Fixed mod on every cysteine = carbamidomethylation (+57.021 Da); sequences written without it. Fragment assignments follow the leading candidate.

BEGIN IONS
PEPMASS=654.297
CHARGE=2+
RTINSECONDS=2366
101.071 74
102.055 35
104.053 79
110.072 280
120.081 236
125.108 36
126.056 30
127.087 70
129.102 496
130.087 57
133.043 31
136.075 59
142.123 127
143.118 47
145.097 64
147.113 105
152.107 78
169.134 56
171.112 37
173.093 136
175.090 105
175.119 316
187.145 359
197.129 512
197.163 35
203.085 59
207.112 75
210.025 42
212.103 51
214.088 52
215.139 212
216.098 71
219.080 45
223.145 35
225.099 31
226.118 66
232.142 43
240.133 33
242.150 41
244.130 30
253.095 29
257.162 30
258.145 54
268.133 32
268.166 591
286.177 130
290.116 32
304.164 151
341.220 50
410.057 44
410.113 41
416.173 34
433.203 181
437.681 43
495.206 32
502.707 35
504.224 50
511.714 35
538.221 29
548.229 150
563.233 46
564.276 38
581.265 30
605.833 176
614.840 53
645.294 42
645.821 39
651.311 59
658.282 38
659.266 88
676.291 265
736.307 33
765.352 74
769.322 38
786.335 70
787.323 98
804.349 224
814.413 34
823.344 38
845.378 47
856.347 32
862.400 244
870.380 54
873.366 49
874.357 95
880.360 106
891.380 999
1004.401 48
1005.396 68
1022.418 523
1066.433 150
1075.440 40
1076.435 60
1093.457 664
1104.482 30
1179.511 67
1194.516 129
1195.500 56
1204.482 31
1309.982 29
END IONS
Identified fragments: y1 +R (175.119) | y2 +E (304.164) | y3 +E (433.203) | y4 +D (548.229) | y5 +Q (676.291) | y6 +Q (804.349) | y7 +S (891.380) | y8 +M (1022.418) | y8++ (511.714) | y9 +A (1093.457) | y10 +T (1194.516) | b2 +LT (215.139) | b3 +A (286.177) | y3-NH3 (416.173) | y5-H2O (658.282) | y5-NH3 (659.266) | y6-H2O (786.335) | y6-NH3 (787.323) | y7-H2O (873.366) | y7-NH3 (874.357) | y7-NH3++ (437.681) | y8-H2O (1004.401) | y8-NH3 (1005.396) | y8-H2O++ (502.707) | y9-H2O (1075.440) | y9-NH3 (1076.435) | b2-H2O (197.129) | b3-H2O (268.166) | a2 (187.145) | p-H2O++ (645.294) | internal-TA-CO (145.097) | internal-TA (173.093) | internal-AM-CO (175.090) | internal-AM (203.085) | internal-SQ (216.098) | internal-MS (219.080) | internal-AMS (290.116) | imm Q (101.071) | imm E (102.055) | imm M (104.053)
Plausible peptides:
1. LTAMSQQDEER	99%
Mods: none; Matched intensity: 62%; Backbone bonds with an ion: 10 of 10; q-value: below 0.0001; Protein: Mitochondrial import inner membrane translocase subunit (DPMN_011258, A0A9D4N080); Measured neutral mass: 1306.579 Da; Residues whose order the peaks leave open: none
Likely also present: FDKGDQHDSGIDVSDHPNSGGSSTR/4 at m/z 654.54, with y6 (564.276) | y7 (651.311) | y8 (765.352) | y9 (862.400)

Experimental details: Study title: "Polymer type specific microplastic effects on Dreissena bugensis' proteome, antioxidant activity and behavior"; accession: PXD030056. The sample originates from Dreissena rostriformis bugensis. Protease: trypsin. The spectra were recorded on Q Exactive HF-X.